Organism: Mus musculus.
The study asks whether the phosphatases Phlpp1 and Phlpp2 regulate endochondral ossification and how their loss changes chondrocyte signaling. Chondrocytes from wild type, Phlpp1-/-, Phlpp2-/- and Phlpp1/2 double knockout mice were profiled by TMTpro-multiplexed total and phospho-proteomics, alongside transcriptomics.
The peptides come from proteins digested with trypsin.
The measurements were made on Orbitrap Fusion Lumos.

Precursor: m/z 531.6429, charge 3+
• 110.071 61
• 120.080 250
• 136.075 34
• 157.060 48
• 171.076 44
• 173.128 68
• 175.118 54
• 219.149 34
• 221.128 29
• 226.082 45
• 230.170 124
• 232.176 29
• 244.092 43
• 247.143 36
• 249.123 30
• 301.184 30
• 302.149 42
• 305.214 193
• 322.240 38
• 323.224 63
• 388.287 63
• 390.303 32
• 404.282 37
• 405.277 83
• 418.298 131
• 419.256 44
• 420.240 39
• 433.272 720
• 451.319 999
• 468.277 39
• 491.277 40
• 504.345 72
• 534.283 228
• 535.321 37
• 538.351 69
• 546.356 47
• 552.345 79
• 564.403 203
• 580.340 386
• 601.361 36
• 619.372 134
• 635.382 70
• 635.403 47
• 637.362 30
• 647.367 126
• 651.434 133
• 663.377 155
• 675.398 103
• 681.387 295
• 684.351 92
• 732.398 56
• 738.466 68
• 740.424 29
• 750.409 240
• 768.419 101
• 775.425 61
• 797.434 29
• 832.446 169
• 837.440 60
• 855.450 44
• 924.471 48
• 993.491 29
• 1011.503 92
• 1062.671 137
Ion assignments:
y1: 451.319
y2: 564.403
y3: 651.434
y4: 738.466
b1: 433.272
b2: 580.340
b3: 681.387
b4: 768.419
b5: 855.450
b3-H2O: 663.377
b4-H2O: 750.409
b5-H2O: 837.440
b6-H2O: 924.471
b7-H2O: 1011.503
a1: 405.277
a2: 552.345
a4: 740.424
int FT-CO: 221.128
int FT: 249.123
Imm-F: 120.080
cleaved tag: 305.214
Interpretation: (+304.21)-QFTSSSSIK(+304.21)
ID confidence: confident
PTMs: a TMTpro tag on the N-terminus and a TMTpro tag on K9
Backbone bonds with an ion: 8 of 8
Observed mass: 1591.907 Da
Residues whose order the peaks leave open: none